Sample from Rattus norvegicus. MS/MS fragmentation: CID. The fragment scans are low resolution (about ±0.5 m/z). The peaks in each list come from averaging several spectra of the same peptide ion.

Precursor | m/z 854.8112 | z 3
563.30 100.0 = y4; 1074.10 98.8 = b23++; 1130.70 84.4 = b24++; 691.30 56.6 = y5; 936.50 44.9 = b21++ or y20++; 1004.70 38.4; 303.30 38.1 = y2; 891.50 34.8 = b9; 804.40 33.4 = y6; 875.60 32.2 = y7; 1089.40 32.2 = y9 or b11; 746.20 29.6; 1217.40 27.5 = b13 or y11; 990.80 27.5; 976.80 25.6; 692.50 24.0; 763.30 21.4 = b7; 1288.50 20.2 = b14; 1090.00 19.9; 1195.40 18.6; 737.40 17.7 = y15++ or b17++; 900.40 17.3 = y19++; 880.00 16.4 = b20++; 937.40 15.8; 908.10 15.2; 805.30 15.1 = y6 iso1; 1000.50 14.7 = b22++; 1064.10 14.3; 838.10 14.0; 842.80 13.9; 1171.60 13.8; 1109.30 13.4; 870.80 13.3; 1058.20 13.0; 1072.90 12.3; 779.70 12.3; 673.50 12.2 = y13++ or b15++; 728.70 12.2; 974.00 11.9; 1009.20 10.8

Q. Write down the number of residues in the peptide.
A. The peptide has 26 residues.

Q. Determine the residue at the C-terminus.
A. Arginine, written R.

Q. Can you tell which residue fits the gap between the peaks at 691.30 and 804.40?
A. Taking the difference yields 113.10, in agreement with leucine or isoleucine (L/I), residue mass 113.08.

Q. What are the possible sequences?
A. FLNGFLAGAVVGAAGAGLTALQFLQR, probability 0.99

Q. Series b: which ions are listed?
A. b7, b9, b14, b20, b22, b23 and b24.

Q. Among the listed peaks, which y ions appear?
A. y2, y4, y5, y6, y7 and y19.

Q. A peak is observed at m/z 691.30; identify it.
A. The signal at m/z 691.30 corresponds to y5, namely the last 5 residues (QFLQR), charge 1+.

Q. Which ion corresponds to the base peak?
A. Ion y4 is the peak at m/z 563.30: the last 4 residues (FLQR), charge 1+.